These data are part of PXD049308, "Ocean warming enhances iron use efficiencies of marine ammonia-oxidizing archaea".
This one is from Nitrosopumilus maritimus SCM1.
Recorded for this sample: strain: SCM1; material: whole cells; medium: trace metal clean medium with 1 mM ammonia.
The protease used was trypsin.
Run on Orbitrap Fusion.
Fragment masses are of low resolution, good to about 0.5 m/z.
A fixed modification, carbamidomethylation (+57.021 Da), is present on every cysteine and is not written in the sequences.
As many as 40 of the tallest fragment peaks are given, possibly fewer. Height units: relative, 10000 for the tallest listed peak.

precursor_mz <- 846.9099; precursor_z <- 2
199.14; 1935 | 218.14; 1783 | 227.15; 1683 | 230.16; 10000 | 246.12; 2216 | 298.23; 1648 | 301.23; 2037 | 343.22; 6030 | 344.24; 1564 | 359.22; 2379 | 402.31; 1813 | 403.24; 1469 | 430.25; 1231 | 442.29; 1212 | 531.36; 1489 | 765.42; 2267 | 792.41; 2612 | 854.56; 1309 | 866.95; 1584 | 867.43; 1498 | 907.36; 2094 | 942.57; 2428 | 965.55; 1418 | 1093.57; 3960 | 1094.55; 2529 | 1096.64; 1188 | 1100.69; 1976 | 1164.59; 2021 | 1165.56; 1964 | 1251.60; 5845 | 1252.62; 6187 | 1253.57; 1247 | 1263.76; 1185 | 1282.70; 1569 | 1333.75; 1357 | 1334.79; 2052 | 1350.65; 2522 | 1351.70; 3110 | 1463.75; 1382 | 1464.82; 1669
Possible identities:
  TQLVSAWDSLNDSEK, secure
Modifications: none | Chemical formula: C72H113N19O28 | Precursor mass error: +3.0 ppm | Share of listed intensity explained: 42% | Bonds covered: 7 of 14 | Neutral mass: 1691.805 Da
Assigned peaks: {"792.41": "y7", "907.36": "y8", "1093.57": "y9", "1164.59": "y10", "1251.60": "y11", "1350.65": "y12", "1463.75": "y13", "230.16": "b2", "343.22": "b3", "442.29": "b4", "1094.55": "y9 iso1"}